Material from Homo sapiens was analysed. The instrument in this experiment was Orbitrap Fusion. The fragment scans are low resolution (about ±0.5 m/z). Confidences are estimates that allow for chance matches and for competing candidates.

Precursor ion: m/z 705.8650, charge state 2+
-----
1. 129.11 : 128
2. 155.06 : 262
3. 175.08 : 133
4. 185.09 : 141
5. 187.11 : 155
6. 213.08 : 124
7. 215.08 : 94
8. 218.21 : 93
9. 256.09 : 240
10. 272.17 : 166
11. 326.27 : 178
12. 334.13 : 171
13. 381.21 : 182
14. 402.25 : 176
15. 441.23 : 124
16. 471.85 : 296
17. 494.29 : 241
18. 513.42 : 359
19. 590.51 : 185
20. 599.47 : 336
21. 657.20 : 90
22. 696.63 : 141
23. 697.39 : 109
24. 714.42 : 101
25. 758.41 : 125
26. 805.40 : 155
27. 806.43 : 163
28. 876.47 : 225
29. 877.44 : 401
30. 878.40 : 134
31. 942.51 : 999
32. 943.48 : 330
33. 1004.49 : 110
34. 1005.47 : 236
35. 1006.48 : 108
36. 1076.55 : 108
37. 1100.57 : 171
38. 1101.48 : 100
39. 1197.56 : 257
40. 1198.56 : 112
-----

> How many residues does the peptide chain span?
It contains 15 residues.

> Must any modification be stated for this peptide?
Yes. Reportable: a heavy SILAC label on R15.

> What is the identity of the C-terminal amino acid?
Arginine, i.e. R.

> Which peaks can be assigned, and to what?
y1 +R(+10) (185.09), y2 +S (272.17), y7 (758.41), y9 +PS (942.51), y9++ (471.85), y11 +GT (1100.57), y12 +P (1197.56), y12++ (599.47), y10-H2O++ (513.42), a6 (441.23), y9 iso1 (943.48), y11 iso1 (1101.48), y12 iso1 (1198.56)

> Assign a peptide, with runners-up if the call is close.
GGVPGTPSTQSLGSR(+10) (confidence 99%)

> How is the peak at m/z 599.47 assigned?
The signal at m/z 599.47 corresponds to y12++, namely the last 12 residues (PGTPSTQSLGSR), charge 2+.

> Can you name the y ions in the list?
y1, y2, y7, y9, y11 and y12.

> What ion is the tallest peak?
The signal at m/z 942.51 is annotated y9: the last 9 residues (PSTQSLGSR), charge 1+.

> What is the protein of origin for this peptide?
Protein Aster-A (GRAMD1A, Q96CP6), residues 52 to 66.